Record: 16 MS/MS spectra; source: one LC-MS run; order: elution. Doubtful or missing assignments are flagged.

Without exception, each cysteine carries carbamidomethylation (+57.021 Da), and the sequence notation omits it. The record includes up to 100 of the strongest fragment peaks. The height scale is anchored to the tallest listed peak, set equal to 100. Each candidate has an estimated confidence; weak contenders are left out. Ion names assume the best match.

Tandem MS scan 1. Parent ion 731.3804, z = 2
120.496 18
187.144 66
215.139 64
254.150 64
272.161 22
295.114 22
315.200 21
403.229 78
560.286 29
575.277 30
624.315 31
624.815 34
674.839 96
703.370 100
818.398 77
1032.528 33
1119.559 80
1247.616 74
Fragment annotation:
- 403.229: y3 +VER
- 575.277: y5 +GD
- 703.370: y6 +K
- 818.398: y7 +D
- 1032.528: y9 +TL
- 1119.559: y10 +S
- 560.286: y10++
- 1247.616: y12 +GA
- 624.315: y12++
- 674.839: y13++ +T
- 215.139: b2 +IT
- 272.161: b3 +G
- 254.150: b3-H2O
- 187.144: a2
- 624.815: y12++ isotope
Match: ITGASTLDKGDVER (99%)
PTMs: none
Matched intensity: 94%

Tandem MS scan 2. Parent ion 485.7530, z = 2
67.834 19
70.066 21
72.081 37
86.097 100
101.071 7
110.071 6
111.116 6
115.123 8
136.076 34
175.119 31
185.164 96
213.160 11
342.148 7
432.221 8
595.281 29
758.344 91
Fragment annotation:
- 175.119: y1 +R
- 432.221: y3 +QE
- 595.281: y4 +Y
- 758.344: y5 +Y
- 213.160: b2 +LV
- 185.164: a2
- 72.081: imm V
- 86.097: imm L/I
- 101.071: imm Q
- 136.076: imm Y
Match: LVYYQER (98%)
PTMs: none
Matched intensity: 87%

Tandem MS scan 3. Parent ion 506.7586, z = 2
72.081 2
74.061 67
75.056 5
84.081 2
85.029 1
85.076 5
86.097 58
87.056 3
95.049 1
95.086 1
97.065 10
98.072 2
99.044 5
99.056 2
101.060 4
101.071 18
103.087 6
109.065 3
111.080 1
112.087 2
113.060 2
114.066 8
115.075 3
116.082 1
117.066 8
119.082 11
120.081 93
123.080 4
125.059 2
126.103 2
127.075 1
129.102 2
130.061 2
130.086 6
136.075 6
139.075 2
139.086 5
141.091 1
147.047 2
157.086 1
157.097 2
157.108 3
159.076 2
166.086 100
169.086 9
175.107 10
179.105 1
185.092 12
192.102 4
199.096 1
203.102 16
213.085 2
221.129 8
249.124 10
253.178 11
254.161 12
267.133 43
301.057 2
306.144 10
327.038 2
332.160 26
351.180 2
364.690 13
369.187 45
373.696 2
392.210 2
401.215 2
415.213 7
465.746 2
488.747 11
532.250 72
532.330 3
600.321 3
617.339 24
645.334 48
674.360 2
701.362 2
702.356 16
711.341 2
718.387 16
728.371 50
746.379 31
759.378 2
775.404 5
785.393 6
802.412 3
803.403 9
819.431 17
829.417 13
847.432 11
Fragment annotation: none made
Match: unidentified

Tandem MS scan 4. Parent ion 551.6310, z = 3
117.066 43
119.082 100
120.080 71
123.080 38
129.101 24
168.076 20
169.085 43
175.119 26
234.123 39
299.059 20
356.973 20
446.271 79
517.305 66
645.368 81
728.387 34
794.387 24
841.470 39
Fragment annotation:
- 175.119: y1 +R
- 446.271: y4 +ATV
- 517.305: y5 +A
- 645.368: y6 +Q
- 794.387: b7
- 120.080: imm F
Match: KPNFYGSLTQAATVR (90%)
PTMs: none
Matched intensity: 45%

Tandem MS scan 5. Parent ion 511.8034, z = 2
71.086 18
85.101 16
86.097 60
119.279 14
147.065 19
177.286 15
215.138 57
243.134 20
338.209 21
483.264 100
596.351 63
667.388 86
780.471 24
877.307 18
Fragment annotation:
- 483.264: y5
- 596.351: y6 +L
- 667.388: y7 +A
- 780.471: y8 +L
- 243.134: b2 +EL
- 338.209: b3-H2O
- 215.138: a2
- 86.097: imm L/I
Match: ELLALGGPPR (90%)
PTMs: none
Matched intensity: 81%

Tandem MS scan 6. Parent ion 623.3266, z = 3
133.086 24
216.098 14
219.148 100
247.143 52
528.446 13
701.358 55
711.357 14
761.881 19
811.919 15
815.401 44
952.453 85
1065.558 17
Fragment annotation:
- 701.358: y6
- 815.401: y7 +N
- 952.453: y8 +H
- 1065.558: y9 +I
- 711.357: y12++ +NEI
- 761.881: y13++ +T
- 247.143: b2 +VF
- 219.148: a2
- 216.098: int TN
Match: VFVTNEIIHNPEVNSR (90%)
PTMs: none
Matched intensity: 88%

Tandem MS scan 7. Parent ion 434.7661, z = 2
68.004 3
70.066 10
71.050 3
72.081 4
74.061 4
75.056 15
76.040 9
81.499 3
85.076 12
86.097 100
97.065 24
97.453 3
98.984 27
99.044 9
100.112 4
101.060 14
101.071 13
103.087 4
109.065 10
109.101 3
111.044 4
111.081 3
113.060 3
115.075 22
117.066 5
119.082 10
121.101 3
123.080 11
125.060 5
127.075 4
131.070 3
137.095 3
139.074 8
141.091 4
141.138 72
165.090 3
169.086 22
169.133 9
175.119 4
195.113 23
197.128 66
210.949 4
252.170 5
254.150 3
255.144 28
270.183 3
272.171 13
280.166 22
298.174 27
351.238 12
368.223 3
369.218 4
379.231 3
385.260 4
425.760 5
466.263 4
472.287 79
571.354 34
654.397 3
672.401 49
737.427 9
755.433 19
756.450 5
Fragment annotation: none made
Match: unknown

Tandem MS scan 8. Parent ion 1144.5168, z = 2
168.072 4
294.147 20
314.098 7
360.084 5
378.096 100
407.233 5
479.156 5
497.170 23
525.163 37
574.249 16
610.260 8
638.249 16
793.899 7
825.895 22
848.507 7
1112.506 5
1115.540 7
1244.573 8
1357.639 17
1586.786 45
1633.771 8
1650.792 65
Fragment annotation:
- 294.147: y2 +M(ox)K
- 407.233: y3 +I
- 1650.792: y15
- 825.895: y15++
- 378.096: b3 +DDM(ox)
- 525.163: b4 +F
- 638.249: b5 +L
- 1586.786: y15-CH4SO
- 1633.771: y15-NH3
- 793.899: y15-CH4SO++
- 314.098: b3-CH4SO
- 360.084: b3-H2O
- 574.249: b5-CH4SO
- 497.170: a4
Match: DDM(ox)FLPTGTDESDKLAEIM(ox)K (90%)
PTMs: oxidation on M3 and oxidation on M19
Matched intensity: 86%

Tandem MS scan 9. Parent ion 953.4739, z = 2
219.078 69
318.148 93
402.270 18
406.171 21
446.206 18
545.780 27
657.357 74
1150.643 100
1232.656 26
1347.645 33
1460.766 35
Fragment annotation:
- 402.270: y4
- 1232.656: y12
- 1347.645: y13 +D
- 1460.766: y14 +I
- 219.078: b2 +M(ox)A
- 318.148: b3 +V
- 446.206: b4 +Q
Match: M(ox)AVQIDGTETEAELAAIK (90%)
PTMs: oxidation on M1
Matched intensity: 57%

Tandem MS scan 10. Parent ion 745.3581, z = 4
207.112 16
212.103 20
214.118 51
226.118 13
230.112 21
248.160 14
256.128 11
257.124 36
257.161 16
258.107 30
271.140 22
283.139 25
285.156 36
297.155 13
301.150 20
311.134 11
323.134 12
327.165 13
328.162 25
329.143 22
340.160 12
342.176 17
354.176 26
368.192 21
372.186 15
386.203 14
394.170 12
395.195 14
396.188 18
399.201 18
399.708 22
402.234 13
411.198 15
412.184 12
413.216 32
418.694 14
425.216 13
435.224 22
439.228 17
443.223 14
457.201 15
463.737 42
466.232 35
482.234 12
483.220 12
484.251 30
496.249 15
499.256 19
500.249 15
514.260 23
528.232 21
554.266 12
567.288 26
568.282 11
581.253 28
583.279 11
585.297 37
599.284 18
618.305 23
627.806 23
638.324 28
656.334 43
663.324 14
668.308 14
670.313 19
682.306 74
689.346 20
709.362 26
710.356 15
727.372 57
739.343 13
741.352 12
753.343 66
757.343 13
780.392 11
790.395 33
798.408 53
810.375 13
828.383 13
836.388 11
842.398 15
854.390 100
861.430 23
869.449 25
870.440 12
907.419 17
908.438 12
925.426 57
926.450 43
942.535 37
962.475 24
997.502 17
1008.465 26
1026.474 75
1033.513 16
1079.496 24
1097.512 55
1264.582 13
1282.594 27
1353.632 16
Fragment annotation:
- 248.160: y2 +TK
- 395.195: y3 +M(ox)
- 466.232: y4 +A
- 581.253: y5 +D
- 682.306: y6 +T
- 753.343: y7 +A
- 854.390: y8 +T
- 925.426: y9 +A
- 1026.474: y10 +T
- 1097.512: y11 +A
- 1282.594: y13 +GQ
- 1353.632: y14 +A
- 214.118: b3 +AAA
- 285.156: b4 +A
- 413.216: b5 +Q
- 484.251: b6 +A
- 585.297: b7 +T
- 656.334: b8 +A
- 727.372: b9 +A
- 798.408: b10 +A
- 869.449: b11 +A
- 997.502: b13 +GA
- 402.234: y4-CH4SO
- 618.305: y6-CH4SO
- 689.346: y7-CH4SO
- 790.395: y8-CH4SO
- 418.694: y8-H2O++
- 861.430: y9-CH4SO
- 907.419: y9-H2O
- 962.475: y10-CH4SO
- 1008.465: y10-H2O
- 1033.513: y11-CH4SO
- 1079.496: y11-H2O
- 1264.582: y13-H2O
- 668.308: y14-H2O++
- 739.343: y16-H2O++
- 396.188: b5-NH3
- 567.288: b7-H2O
- 638.324: b8-H2O
- 709.362: b9-H2O
- 780.392: b10-H2O
- 257.161: a4
- 212.103: int AAS-H2O
- 230.112: int AAS
- 257.124: int GAQ
- 258.107: int QE
- 271.140: int AAQ
- 283.139: int QAT-H2O
- 301.150: int QAT
- 311.134: int AQE-H2O
- 328.162: int AGAQ
- 329.143: int AQE
- 342.176: int AAAQ
- 372.186: int AQAT
Match: AAAAQATAAAAGAQEAASAAAGQATATATDAM(ox)TK (99%)
PTMs: oxidation on M32
Matched intensity: 67%

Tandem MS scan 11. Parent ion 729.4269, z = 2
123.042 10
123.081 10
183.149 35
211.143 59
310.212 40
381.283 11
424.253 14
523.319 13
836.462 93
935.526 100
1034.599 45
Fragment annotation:
- 836.462: y8
- 935.526: y9 +V
- 1034.599: y10 +V
- 424.253: b5
- 523.319: b6 +V
- 183.149: int PL-CO
- 211.143: int PL
- 310.212: int VPL
Match: GGVPLVVGGTGLYLR (60%) or none of these (40%)

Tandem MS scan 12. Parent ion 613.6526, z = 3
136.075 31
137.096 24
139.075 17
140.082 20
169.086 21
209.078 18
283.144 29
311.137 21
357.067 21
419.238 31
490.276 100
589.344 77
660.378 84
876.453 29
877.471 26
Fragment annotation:
- 419.238: y3 +PFR
- 490.276: y4 +A
- 589.344: y5 +V
- 660.378: y6 +A
- 876.453: y8 +SE
- 311.137: b2 +YF
- 283.144: a2
- 136.075: imm Y
Match: YFGLSGPLQSEAVAPFR (90%)
PTMs: none
Matched intensity: 73%

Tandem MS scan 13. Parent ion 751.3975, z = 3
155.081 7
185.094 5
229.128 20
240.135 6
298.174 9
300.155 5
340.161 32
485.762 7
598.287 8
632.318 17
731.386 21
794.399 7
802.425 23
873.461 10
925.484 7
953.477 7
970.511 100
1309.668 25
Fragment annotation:
- 632.318: y4
- 731.386: y5 +V
- 802.425: y6 +A
- 873.461: y7 +A
- 970.511: y8 +P
- 485.762: y8++
- 1309.668: y12
- 300.155: b3 +LDA
- 598.287: b7-H2O
- 155.081: int PG
- 240.135: int PAA
- 340.161: int PGGQ
Match: LDAASGTLTLPGGQPAAVFYFR (90%)
PTMs: none
Matched intensity: 83%

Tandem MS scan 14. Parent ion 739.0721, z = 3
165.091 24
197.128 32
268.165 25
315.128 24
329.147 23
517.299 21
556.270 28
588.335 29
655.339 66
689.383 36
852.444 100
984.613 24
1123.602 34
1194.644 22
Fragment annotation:
- 517.299: y4
- 588.335: y5 +A
- 689.383: y6 +T
- 852.444: y7 +Y
- 1123.602: y10 +TGI
- 1194.644: y11 +A
- 556.270: b7
- 655.339: b8 +V
- 197.128: int VP
- 268.165: int AVP
- 315.128: int DAGA
- 329.147: int AEQ
Match: AAVDAGAVPVAVATGIYTAEQLK (90%)
PTMs: none
Matched intensity: 90%

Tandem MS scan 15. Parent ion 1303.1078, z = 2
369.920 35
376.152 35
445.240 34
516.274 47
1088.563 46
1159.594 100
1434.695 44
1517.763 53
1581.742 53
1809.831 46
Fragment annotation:
- 445.240: y5
- 516.274: y6 +A
- 1088.563: y12
- 1159.594: y13 +A
- 1434.695: y15 +QM(ox)
- 1581.742: y16 +F
- 376.152: b3 +YPD
- 1517.763: y16-CH4SO
Match: YPDVSYADLFQM(ox)ASATAIEASGGPK (90%)
PTMs: oxidation on M12
Matched intensity: 84%

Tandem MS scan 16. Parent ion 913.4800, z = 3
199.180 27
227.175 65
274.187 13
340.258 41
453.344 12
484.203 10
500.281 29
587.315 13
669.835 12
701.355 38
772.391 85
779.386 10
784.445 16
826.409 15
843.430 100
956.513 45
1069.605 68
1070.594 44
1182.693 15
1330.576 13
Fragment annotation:
- 274.187: y2 +VR
- 500.281: y4 +PE
- 587.315: y5 +S
- 701.355: y6 +N
- 772.391: y7 +A
- 843.430: y8 +A
- 956.513: y9 +L
- 1069.605: y10 +L
- 1182.693: y11 +I
- 227.175: b2 +LL
- 340.258: b3 +I
- 453.344: b4 +I
- 784.445: b7 +DTD
- 826.409: y8-NH3
- 199.180: a2
- 484.203: int PGVDD
Match: LLIIDTDPGVDDAM(ox)AILLAANSPEVR (99%)
PTMs: oxidation on M14
Matched intensity: 88%

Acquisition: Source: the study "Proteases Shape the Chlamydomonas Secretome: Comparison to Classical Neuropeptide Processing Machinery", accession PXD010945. Source organism: Chlamydomonas reinhardtii. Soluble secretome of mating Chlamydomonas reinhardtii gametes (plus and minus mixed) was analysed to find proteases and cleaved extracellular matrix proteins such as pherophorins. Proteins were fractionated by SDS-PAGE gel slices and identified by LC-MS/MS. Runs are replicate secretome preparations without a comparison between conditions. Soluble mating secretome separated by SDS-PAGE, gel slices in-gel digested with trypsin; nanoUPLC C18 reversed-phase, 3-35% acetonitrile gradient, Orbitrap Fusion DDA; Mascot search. For digestion, trypsin was used. The instrument used was Orbitrap Fusion.